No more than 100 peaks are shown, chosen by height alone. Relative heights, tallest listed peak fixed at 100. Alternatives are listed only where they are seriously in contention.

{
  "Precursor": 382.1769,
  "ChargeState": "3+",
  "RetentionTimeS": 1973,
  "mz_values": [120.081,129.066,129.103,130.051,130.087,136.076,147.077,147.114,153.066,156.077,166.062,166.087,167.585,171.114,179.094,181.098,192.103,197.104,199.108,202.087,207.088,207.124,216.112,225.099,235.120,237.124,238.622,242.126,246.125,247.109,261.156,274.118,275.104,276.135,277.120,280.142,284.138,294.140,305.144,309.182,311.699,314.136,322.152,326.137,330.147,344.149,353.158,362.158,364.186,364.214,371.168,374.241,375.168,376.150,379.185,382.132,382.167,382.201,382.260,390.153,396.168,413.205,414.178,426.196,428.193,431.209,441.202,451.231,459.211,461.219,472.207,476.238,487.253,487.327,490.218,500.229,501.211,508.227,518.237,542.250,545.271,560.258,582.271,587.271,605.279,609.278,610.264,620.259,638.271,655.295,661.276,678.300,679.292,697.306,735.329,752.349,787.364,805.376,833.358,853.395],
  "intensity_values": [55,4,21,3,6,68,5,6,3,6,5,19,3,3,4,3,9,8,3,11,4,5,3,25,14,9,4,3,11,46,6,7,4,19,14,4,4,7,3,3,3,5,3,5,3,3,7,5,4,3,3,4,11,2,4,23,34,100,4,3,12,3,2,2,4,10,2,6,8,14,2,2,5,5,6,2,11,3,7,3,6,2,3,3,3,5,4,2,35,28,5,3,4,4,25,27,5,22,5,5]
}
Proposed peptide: QYTPHSHQF (confident)
Mods: none
Molecular formula: C52H69N15O15
Theoretical neutral mass: 1143.5098 Da
Error: -0.8 ppm
Bond coverage: 7 of 8
From protein: Regulatory-associated protein of mTOR (RPTOR, Q8N122)
Position in protein: 915-923
Protein's organism: Homo sapiens
Order not fixed by the main ion series: Q1-Y2
Assignments: imm(Y) = 136.076, imm(F) = 120.081, y5-17 = 638.271, y5 = 655.295, y6 = 752.349, int. HS = 225.099, y6-17 = 735.329, y1 = 166.087, y2-18 = 276.135, int. PH = 235.120, y2-17 = 277.120, y4-17 = 501.211, b3-18 = 375.168, y3 = 431.209, int. HS-28 = 197.104, int. PHSH = 459.211, y4 = 518.237, b2-18 = 274.118, int. SHQ = 353.158, b8^2 = 490.218, int. PH-28 = 207.124, b5-18 = 609.278, int. HSH = 362.158, y7 = 853.395, b2-17 = 275.104, b5-17 = 610.264, int. HS-18 = 207.088, int. TP-18 = 181.098, int. TP-28 = 171.114, int. TP = 199.108, int. PHSHQ = 587.271, b5-18^2 = 305.144, int. HSH-18 = 344.149, int. PHS = 322.152, b7^2 = 426.196, b3-17 = 376.150, y4-18 = 500.229, y3-17 = 414.178

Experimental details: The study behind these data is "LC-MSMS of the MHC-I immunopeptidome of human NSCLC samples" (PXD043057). Biological source: Homo sapiens. Sample details: material: lung tumor tissue; clinical group: non-small cell lung carcinoma; extract: MHC class I immunoprecipitation (W6/32), eluted peptides. Was there a digestion step? No, the peptides were measured without protease treatment. Acquisition instrument: orbitrap.